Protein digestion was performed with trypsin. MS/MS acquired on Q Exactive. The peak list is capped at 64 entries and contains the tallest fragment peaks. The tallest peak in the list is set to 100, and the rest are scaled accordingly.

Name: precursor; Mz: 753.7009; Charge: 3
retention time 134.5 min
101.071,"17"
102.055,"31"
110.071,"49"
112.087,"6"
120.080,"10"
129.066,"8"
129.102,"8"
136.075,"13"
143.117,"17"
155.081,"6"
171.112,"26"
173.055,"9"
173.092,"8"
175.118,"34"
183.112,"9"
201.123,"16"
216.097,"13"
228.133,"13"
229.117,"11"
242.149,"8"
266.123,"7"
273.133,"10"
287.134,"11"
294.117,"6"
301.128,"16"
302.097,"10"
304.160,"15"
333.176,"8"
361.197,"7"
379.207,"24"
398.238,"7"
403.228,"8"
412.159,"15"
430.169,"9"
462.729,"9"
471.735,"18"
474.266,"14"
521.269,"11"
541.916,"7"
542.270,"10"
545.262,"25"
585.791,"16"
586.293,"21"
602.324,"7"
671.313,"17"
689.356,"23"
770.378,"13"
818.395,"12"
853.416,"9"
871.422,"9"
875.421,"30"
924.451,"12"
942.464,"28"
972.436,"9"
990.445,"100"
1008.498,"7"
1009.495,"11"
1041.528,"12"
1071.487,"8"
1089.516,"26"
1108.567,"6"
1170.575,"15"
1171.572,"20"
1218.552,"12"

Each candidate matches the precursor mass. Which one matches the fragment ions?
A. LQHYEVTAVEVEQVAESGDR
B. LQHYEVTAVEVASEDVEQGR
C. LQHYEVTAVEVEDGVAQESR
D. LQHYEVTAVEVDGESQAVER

Choice D (LQHYEVTAVEVDGESQAVER). The counts of b and y ions that match are 18 for A, 18 for B, 19 for C and 24 for D.

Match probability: 0.99
Fragment matches: 175.118 (y1+), 304.160 (y2+), 403.228 (y3+), 474.266 (y4+), 602.324 (y5+), 689.356 (y6+), 818.395 (y7+), 875.421 (y8+), 990.445 (y9+), 1089.516 (y10+), 545.262 (y10++), 1218.552 (y11+), 242.149 (b2+), 379.207 (b3+), 542.270 (b4+), 671.313 (b5+), 770.378 (b6+), 871.422 (b7+), 942.464 (b8+), 471.735 (b8++), 1041.528 (b9+), 521.269 (b9++), 1170.575 (b10+), 585.791 (b10++), 287.134 (y2-NH3+), 972.436 (y9-H2O+), 361.197 (b3-H2O+), 853.416 (b7-H2O+), 924.451 (b8-H2O+), 462.729 (b8-H2O++), 143.117 (int(AV-CO)), 155.081 (int(TA-H2O)), 171.112 (int(AV)), 173.055 (int(DG)), 173.092 (int(TA)), 183.112 (int(VT-H2O)), 201.123 (int(VT)), 216.097 (int(SQ)), 229.117 (int(EV)), 266.123 (int(QH)), 273.133 (int(HY-CO)), 301.128 (int(HY)), 302.097 (int(DGE)), 412.159 (int(HYE-H2O)), 430.169 (int(HYE)), 101.071 (Q immonium), 102.055 (E immonium), 110.071 (H immonium), 112.087 (R-NH3 immonium), 136.075 (Y immonium), 586.293 (b10++ isotope), 1171.572 (b10+ isotope)